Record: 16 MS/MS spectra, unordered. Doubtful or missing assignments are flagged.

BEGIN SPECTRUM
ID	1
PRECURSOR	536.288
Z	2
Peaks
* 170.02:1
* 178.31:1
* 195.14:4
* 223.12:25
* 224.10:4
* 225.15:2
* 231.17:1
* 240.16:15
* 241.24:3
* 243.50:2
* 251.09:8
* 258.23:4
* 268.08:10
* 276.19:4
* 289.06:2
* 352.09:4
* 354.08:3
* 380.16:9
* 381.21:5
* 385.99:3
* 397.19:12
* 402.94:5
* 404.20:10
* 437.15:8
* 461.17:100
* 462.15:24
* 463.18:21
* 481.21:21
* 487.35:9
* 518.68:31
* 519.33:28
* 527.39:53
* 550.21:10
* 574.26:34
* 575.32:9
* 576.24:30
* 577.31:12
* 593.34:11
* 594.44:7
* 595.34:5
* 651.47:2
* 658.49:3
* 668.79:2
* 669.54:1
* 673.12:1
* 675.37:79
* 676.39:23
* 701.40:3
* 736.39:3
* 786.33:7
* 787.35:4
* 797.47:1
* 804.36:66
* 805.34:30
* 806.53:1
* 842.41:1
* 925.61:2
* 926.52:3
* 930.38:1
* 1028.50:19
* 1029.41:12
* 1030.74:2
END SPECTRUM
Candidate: [Delta:H(2)C(2)]-QLETLGQEK, 60%
Marked peaks: [(461.17, "y4"), (675.37, "y6"), (804.36, "y7"), (527.39, "p-H2O++"), (574.26, "y5"), (805.34, "y7 isotope"), (462.15, "y4 isotope"), (676.39, "y6 isotope"), (481.21, "b4-NH3"), (240.16, "a2"), (397.19, "b3"), (593.34, "b5-H2O"), (404.20, "y3"), (268.08, "b2"), (380.16, "b3-NH3"), (575.32, "y5 isotope"), (251.09, "b2-NH3"), (786.33, "y7-H2O"), (258.23, "y2-H2O"), (276.19, "y2")]

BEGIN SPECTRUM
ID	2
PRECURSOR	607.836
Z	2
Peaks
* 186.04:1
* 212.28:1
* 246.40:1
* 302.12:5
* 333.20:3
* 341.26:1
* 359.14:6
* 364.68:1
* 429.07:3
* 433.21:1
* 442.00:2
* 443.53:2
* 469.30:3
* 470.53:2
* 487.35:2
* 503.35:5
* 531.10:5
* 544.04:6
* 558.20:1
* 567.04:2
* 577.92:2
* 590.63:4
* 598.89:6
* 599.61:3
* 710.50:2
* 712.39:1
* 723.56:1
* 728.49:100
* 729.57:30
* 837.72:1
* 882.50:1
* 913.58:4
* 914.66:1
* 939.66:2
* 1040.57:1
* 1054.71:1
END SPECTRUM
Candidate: [Delta:H(2)C(2)]-GAFGKPQGTVAR, 85%
Calculated mass: 1213.6568 Da
Marked peaks: [(728.49, "y7"), (729.57, "y7 isotope"), (598.89, "p-H2O++"), (359.14, "b4"), (302.12, "b3"), (531.10, "y10++"), (503.35, "y5"), (913.58, "y9"), (469.30, "b5-H2O"), (429.07, "y8++"), (710.50, "y7-H2O"), (487.35, "b5"), (1040.57, "b11"), (712.39, "b7"), (914.66, "y9 isotope")]

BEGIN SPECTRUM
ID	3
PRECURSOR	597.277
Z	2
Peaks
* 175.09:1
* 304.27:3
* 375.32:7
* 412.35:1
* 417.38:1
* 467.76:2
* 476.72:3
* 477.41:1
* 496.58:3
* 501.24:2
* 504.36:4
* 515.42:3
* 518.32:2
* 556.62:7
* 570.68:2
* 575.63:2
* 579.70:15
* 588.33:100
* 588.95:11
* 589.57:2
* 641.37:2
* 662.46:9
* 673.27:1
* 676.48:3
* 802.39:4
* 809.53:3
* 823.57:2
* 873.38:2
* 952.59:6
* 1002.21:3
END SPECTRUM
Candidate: QLE[Methyl]M[Oxidation]SAEAER, 35% or QLEM[Oxidation]SAE[Methyl]AER, 25%
The doubt is over which residue is modified.
Marked peaks (top candidate): [(588.33, "p-H2O++"), (662.46, "y6"), (375.32, "y3"), (952.59, "y8"), (802.39, "b7-NH3"), (476.72, "y8++"), (515.42, "b4-NH3"), (304.27, "y2"), (809.53, "y7")]

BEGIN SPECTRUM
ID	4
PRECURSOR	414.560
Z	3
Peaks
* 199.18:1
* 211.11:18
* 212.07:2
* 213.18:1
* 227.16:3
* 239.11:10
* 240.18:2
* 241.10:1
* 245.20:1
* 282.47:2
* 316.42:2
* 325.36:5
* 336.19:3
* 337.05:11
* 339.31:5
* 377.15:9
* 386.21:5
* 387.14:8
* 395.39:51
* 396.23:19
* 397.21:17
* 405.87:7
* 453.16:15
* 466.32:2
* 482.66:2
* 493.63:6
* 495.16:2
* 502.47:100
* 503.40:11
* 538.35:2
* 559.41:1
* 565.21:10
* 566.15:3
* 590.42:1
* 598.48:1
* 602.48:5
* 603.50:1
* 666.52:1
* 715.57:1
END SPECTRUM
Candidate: [Delta:H(2)C(2)]-LVVDSHVQYR, 40%
Marked peaks: [(502.47, "y8++"), (395.39, "y6++"), (211.11, "a2"), (239.11, "b2"), (565.21, "y4"), (386.21, "y6-H2O++"), (339.31, "b6++"), (566.15, "y4 isotope"), (466.32, "y3")]

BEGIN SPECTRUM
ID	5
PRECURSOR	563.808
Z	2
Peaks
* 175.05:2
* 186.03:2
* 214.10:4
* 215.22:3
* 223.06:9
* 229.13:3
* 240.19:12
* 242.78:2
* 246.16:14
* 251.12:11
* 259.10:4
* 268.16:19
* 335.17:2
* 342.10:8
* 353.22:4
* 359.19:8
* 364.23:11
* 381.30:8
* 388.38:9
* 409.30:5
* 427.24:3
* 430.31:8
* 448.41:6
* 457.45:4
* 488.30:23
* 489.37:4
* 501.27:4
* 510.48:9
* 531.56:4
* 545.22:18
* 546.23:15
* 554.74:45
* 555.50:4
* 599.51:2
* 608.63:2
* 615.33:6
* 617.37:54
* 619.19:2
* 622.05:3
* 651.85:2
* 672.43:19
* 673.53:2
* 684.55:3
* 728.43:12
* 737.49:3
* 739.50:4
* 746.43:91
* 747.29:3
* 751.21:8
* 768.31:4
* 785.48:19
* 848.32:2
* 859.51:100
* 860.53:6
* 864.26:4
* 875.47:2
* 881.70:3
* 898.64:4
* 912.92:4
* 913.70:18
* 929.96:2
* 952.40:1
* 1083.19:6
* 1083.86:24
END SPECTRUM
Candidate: [Delta:H(2)C(2)]-QLLEEELAR, 80%
Marked peaks: [(859.51, "y7"), (746.43, "y6"), (617.37, "y5"), (554.74, "p-H2O++"), (488.30, "y4"), (268.16, "b2"), (246.16, "y2"), (728.43, "y6-H2O"), (240.19, "a2"), (251.12, "b2-NH3"), (364.23, "b3-NH3"), (510.48, "b4"), (381.30, "b3"), (359.19, "y3"), (430.31, "y7++"), (860.53, "y7 isotope"), (353.22, "a3"), (768.31, "b6"), (489.37, "y4 isotope"), (747.29, "y6 isotope"), (229.13, "y2-NH3")]

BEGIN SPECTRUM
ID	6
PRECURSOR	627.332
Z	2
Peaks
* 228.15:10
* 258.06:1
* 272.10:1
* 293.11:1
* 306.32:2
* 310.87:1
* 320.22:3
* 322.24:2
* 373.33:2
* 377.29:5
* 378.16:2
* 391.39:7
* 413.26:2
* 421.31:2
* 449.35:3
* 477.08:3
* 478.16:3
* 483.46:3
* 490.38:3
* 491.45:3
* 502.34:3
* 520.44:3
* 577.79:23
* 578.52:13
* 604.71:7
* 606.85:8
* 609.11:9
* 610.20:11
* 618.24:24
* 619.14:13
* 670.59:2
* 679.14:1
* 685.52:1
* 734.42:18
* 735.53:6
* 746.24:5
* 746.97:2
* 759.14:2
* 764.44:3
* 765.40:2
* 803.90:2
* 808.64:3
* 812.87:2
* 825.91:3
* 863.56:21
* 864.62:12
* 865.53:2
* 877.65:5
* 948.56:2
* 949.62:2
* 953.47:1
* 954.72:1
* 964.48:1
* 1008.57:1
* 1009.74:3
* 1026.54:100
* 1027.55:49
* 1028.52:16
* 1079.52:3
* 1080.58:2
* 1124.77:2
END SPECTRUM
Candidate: VKYETE[Methyl]LAMR, 80%
Marked peaks: [(1026.54, "y8"), (1027.55, "y8 isotope"), (618.24, "p-H2O++"), (577.79, "y9++"), (863.56, "y7"), (734.42, "y6"), (864.62, "y7 isotope"), (228.15, "b2"), (391.39, "b3"), (735.53, "y6 isotope"), (377.29, "y3"), (877.65, "b7"), (520.44, "b4"), (764.44, "b6"), (1079.52, "b9"), (490.38, "y4"), (502.34, "b4-H2O"), (948.56, "b8"), (1080.58, "b9 isotope"), (378.16, "y3 isotope"), (949.62, "b8 isotope")]

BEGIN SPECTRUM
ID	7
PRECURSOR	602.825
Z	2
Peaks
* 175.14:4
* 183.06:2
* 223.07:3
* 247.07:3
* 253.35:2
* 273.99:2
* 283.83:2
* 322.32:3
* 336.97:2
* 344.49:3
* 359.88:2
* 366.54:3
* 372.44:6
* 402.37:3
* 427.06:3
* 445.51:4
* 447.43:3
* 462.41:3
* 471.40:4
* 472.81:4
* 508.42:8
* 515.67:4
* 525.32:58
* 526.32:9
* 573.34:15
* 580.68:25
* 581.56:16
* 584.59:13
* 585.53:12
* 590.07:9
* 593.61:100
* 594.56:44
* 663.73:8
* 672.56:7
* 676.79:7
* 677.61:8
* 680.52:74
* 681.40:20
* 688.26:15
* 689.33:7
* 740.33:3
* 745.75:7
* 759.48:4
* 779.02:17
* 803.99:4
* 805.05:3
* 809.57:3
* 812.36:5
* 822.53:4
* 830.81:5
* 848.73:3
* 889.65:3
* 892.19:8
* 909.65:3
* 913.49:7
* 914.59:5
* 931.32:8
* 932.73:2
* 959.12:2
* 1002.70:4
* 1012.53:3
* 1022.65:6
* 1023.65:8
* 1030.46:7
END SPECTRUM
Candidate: [Delta:H(2)C(2)]-RLNDFASTVR, 85%
Calculated mass: 1203.6360 Da
Marked peaks: [(593.61, "p-H2O++"), (680.52, "y6"), (525.32, "b4"), (681.40, "y6 isotope"), (526.32, "b4 isotope"), (508.42, "b4-NH3"), (1030.46, "b9"), (672.56, "b5"), (913.49, "b8-H2O"), (1022.65, "y9"), (812.36, "b7-H2O"), (175.14, "y1"), (462.41, "y4"), (1012.53, "b9-H2O"), (183.06, "b1")]

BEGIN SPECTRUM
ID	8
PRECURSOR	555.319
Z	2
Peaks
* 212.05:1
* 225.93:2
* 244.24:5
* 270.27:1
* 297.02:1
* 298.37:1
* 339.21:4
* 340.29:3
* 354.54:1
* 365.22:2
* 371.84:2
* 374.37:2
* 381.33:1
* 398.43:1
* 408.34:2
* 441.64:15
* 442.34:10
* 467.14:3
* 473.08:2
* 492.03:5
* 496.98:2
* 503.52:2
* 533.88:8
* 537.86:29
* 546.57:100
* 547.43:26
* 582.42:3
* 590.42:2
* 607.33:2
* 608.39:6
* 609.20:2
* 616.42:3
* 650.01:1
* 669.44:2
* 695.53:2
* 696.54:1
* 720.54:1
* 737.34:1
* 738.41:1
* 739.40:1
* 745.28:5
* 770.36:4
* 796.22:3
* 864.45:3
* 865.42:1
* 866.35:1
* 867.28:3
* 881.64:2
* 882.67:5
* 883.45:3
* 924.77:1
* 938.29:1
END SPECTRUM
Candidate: [Delta:H(2)C(2)]-QGQTSPIKPK, 90%
Calculated mass: 1108.6241 Da
Marked peaks: [(546.57, "p-H2O++"), (608.39, "b6-NH3"), (244.24, "y2"), (582.42, "y5"), (669.44, "y6"), (607.33, "b6-H2O"), (609.20, "b6-NH3 isotope")]

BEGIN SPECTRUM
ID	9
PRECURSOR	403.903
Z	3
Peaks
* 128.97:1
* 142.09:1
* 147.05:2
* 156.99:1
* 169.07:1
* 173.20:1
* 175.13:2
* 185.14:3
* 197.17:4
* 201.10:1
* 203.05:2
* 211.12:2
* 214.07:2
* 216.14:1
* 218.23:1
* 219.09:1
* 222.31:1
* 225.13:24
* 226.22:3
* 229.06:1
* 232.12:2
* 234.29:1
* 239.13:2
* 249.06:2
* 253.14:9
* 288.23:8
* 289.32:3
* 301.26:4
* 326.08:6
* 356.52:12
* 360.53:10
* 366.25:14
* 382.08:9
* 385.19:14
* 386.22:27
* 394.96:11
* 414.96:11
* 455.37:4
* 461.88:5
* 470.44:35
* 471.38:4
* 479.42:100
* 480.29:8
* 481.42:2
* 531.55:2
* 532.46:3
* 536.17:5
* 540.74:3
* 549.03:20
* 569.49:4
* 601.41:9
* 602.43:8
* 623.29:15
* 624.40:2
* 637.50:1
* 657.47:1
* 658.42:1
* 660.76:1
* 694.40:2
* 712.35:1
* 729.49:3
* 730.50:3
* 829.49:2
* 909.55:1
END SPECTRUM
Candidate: [Delta:H(2)C(2)]-LLEVQGSRPGK, 80%
Marked peaks: [(479.42, "y9++"), (470.44, "y9-H2O++"), (225.13, "a2"), (356.52, "y7-H2O++ or y7-NH3++"), (414.96, "y8++"), (253.14, "b2"), (382.08, "b3"), (601.41, "y6"), (455.37, "b8++"), (729.49, "y7"), (532.46, "b10++")]

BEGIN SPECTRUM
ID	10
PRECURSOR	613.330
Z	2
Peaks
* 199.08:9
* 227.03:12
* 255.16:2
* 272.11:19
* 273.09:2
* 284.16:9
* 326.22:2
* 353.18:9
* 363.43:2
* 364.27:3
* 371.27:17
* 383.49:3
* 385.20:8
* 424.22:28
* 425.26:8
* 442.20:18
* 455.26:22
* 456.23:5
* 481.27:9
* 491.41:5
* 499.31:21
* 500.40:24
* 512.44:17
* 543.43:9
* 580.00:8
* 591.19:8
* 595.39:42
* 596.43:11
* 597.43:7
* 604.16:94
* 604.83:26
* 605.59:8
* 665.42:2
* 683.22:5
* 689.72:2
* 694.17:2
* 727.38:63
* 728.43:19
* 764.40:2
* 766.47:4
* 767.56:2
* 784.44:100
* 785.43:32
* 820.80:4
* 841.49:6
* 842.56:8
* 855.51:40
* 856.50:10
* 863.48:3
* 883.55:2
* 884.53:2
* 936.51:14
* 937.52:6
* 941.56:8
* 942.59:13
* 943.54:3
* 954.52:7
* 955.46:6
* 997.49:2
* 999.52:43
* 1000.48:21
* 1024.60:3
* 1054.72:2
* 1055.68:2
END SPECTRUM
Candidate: [Delta:H(2)C(2)]-SLGSAGPSGTLPR, 75%
Marked peaks: [(784.44, "y8"), (604.16, "p-H2O++"), (727.38, "y7"), (999.52, "y11"), (855.51, "y9"), (785.43, "y8 isotope"), (424.22, "b5-H2O"), (500.40, "y11++"), (1000.48, "y11 isotope"), (499.31, "b6"), (728.43, "y7 isotope"), (272.11, "y2"), (442.20, "b5"), (371.27, "b4"), (936.51, "b11-H2O"), (942.59, "y10"), (227.03, "b2"), (856.50, "y9 isotope"), (199.08, "a2"), (353.18, "b4-H2O"), (543.43, "y5"), (481.27, "b6-H2O"), (284.16, "b3"), (385.20, "y3"), (425.26, "b5-H2O isotope"), (954.52, "b11"), (937.52, "b11-H2O isotope"), (841.49, "b10"), (683.22, "b8"), (766.47, "y8-H2O"), (364.27, "y7++"), (943.54, "y10 isotope"), (665.42, "b8-H2O"), (255.16, "y2-NH3")]

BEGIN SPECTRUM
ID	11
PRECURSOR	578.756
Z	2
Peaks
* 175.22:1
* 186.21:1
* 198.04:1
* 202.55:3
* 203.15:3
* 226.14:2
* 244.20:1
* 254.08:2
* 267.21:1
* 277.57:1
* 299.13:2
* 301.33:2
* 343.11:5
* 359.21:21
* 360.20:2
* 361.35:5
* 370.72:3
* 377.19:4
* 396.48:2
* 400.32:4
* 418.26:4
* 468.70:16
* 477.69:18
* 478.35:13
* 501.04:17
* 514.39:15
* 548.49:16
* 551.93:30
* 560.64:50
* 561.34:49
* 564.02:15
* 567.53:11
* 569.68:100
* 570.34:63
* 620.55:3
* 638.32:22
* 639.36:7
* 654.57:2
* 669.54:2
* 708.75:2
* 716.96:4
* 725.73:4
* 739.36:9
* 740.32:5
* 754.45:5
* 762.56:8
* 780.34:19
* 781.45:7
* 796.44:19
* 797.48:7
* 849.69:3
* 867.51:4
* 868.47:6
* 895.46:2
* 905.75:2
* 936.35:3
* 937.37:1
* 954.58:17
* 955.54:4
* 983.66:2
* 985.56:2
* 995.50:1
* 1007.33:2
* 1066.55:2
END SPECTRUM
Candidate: TTSAGTGGMW[Dioxidation]R, 70% or TTSAGTGGM[Dioxidation]WR, 20%
The doubt is over which residue is modified.
Marked peaks (top candidate): [(569.68, "p-H2O++"), (638.32, "y5"), (796.44, "y7"), (477.69, "y9++"), (954.58, "y9"), (468.70, "y9-H2O++"), (739.36, "y6"), (797.48, "y7 isotope"), (639.36, "y5 isotope"), (361.35, "b4"), (343.11, "b4-H2O"), (740.32, "y6 isotope"), (418.26, "b5"), (955.54, "y9 isotope"), (867.51, "y8"), (400.32, "b5-H2O"), (203.15, "b2")]

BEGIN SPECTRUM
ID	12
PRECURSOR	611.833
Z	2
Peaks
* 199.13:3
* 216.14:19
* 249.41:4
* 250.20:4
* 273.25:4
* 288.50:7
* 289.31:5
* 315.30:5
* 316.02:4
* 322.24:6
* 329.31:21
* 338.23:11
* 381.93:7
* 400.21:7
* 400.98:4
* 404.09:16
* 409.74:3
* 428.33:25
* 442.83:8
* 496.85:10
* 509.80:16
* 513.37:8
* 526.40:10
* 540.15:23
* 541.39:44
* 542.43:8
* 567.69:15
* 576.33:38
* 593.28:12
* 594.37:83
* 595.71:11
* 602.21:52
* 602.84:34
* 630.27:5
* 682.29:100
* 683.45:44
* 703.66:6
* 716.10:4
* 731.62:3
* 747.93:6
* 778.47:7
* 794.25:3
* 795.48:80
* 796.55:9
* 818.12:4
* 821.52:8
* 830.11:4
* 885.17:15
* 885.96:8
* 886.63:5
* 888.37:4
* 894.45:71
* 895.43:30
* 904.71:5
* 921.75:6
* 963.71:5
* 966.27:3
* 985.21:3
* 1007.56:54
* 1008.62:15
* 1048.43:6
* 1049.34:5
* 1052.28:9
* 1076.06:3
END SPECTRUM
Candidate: SQIVIAAW[Oxidation]YR, 90%
Calculated mass: 1221.6506 Da
Marked peaks: [(682.29, "y5"), (594.37, "b6-H2O"), (795.48, "y6"), (894.45, "y7"), (1007.56, "y8"), (541.39, "b5"), (602.84, "p-H2O++"), (895.43, "y7 isotope"), (428.33, "b4"), (540.15, "y3"), (329.31, "b3"), (216.14, "b2"), (1008.62, "y8 isotope"), (593.28, "y4-H2O"), (338.23, "y2"), (796.55, "y6 isotope"), (542.43, "b5 isotope"), (513.37, "a5"), (400.21, "a4"), (778.47, "y6-NH3"), (199.13, "b2-NH3")]

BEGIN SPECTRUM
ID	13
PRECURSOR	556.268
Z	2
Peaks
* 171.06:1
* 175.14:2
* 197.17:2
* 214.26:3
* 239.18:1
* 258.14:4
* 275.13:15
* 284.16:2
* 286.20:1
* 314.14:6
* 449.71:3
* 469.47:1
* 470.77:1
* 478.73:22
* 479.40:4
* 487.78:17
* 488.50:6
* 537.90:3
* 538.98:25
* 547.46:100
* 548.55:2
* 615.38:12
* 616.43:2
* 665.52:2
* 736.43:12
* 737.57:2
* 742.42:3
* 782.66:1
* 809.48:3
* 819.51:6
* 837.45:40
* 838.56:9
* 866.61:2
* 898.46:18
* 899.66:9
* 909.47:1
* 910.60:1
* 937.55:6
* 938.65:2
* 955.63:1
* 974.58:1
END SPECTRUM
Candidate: HHTAAFE[Methyl]ER, 60% or HHTAAFEE[Methyl]R, 25%
The doubt is over which residue is modified.
Marked peaks (top candidate): [(547.46, "p-H2O++"), (837.45, "y7"), (478.73, "y8-H2O++"), (487.78, "y8++"), (275.13, "b2"), (736.43, "y6"), (838.56, "y7 isotope"), (937.55, "b8"), (819.51, "y7-H2O"), (258.14, "b2-NH3"), (938.65, "b8 isotope"), (737.57, "y6 isotope"), (175.14, "y1")]

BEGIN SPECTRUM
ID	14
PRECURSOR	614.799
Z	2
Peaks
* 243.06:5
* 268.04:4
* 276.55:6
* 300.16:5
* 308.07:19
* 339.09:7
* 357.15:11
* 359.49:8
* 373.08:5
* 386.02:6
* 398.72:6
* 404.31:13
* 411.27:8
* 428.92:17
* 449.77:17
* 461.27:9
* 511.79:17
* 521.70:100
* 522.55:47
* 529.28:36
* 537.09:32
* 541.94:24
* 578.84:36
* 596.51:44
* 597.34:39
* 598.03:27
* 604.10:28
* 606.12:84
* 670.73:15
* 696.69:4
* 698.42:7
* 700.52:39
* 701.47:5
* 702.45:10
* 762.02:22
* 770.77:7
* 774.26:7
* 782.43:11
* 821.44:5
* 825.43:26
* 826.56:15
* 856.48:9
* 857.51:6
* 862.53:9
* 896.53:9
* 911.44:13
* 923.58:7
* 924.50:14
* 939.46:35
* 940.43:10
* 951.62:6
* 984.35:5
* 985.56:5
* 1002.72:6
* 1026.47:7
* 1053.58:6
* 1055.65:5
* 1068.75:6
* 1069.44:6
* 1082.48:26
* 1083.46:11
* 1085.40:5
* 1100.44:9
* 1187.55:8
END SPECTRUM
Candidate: GEGERPAQNE[Methyl]K, 90%
Calculated mass: 1227.5844 Da
Marked peaks: [(521.70, "y9++"), (606.12, "p-H2O++"), (700.52, "y6"), (529.28, "b5"), (939.46, "b9"), (825.43, "b8"), (1082.48, "b10"), (541.94, "b10++"), (428.92, "y7++"), (826.56, "b8 isotope"), (404.31, "y3"), (911.44, "a9"), (1083.46, "b10 isotope"), (940.43, "b9 isotope"), (856.48, "y7"), (985.56, "y8"), (701.47, "y6 isotope"), (373.08, "b4")]

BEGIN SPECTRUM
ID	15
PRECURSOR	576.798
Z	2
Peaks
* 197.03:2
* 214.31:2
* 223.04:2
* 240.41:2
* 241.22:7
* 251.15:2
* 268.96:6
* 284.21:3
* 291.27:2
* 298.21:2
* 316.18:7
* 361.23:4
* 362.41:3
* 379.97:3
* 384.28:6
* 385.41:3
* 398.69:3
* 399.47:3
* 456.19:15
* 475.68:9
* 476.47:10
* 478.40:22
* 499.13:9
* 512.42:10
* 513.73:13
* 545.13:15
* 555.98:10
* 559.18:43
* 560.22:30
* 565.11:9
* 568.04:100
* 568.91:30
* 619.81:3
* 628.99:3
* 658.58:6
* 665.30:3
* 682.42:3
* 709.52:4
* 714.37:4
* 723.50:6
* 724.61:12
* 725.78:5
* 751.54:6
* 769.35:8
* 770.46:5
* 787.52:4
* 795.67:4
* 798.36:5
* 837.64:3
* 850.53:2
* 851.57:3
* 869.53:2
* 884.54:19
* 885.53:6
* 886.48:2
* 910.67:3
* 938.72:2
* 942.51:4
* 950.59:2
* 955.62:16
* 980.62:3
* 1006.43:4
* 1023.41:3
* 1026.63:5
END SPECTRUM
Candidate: [Delta:H(2)C(2)]-ELDSGLEVHK, 85%
Calculated mass: 1151.5823 Da
Marked peaks: [(568.04, "p-H2O++"), (884.54, "y8"), (512.42, "y4"), (241.22, "a2"), (384.28, "b3"), (751.54, "y7-H2O"), (885.53, "y8 isotope"), (1006.43, "b9"), (851.57, "b8-H2O"), (682.42, "y6"), (284.21, "y2"), (980.62, "y9-NH3"), (869.53, "b8"), (251.15, "b2-H2O")]

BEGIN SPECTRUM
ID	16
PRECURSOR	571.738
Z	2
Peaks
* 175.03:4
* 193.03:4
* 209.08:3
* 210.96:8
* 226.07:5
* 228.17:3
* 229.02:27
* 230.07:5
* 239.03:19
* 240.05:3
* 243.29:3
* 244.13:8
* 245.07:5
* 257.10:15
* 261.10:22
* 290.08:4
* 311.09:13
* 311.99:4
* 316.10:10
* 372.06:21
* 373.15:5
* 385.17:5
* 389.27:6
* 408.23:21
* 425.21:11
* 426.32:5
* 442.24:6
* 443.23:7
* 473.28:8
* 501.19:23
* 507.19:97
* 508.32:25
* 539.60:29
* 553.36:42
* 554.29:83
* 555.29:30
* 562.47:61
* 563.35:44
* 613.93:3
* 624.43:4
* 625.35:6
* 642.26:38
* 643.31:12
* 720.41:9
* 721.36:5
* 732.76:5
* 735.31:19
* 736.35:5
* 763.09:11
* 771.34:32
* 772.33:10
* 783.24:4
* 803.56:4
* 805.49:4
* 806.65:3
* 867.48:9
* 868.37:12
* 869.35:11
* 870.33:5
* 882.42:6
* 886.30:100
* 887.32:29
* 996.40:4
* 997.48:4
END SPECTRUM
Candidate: [Acetyl]-DVDEAYM[Oxidation]NK, 75%
Marked peaks: [(886.30, "y7"), (554.29, "b5-H2O or y4-NH3"), (562.47, "p-H2O++"), (642.26, "y5"), (771.34, "y6"), (887.32, "y7 isotope"), (229.02, "a2"), (501.19, "b4"), (261.10, "y2"), (408.23, "y3"), (372.06, "b3"), (239.03, "b2-H2O"), (735.31, "b6"), (257.10, "b2"), (643.31, "y5 isotope"), (868.37, "y7-H2O"), (772.33, "y6 isotope"), (244.13, "y2-NH3"), (625.35, "y5-NH3"), (882.42, "b7"), (373.15, "b3 isotope"), (736.35, "b6 isotope"), (996.40, "b8")]

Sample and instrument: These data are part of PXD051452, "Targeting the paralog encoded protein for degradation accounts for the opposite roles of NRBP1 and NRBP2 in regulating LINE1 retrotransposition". Sample origin: Homo sapiens. Digestion enzyme: trypsin. Fragments were measured at unit resolution, so match them within 0.5 m/z.